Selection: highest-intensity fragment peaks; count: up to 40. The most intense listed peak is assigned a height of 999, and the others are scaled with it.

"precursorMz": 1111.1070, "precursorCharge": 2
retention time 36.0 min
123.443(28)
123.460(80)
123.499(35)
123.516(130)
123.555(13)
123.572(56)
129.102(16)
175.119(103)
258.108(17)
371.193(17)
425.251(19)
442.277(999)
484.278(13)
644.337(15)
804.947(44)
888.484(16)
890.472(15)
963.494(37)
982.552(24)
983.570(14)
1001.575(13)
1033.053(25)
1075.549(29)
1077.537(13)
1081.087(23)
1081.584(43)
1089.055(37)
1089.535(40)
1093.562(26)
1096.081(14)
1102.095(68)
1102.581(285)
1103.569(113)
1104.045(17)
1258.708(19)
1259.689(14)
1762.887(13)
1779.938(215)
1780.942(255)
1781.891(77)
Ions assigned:
mz,ion
175.119,y1 +R
442.277,y4 +PVA
644.337,y6 +SD
963.494,y8 +YR
804.947,y13++
982.552,y16++ +LLE
258.108,b3 +GAE
371.193,b4 +L
484.278,b5 +L
888.484,b8 +EKF
1001.575,b9 +L
1258.708,b11 +KE
1779.938,b15
890.472,b15++
425.251,y4-NH3
1102.095,prec-H2O++
1102.581,prec-NH3++
1780.942,b15 isotope
Top candidate: GAELLEKFLKEYRSDPVAR (99%)
Modifications: none | Elemental formula: C100H161N27O30 | Intensity explained: 72% | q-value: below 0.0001 | Protein: Tetratricopeptide TPR_2 repeat protein (Amuc_0544, B2UP12)

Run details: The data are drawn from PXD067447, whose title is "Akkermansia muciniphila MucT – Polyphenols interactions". Sample source (organism): Akkermansia muciniphila ATCC BAA-835. Conditions of this sample: strain: MucT (ATCC BAA-835); material: cells; medium: basal medium; treatment: vehicle control; time: 12 h. The sample was digested using trypsin. Instrument used: Orbitrap Exploris 480. Fragmentation used: HCD.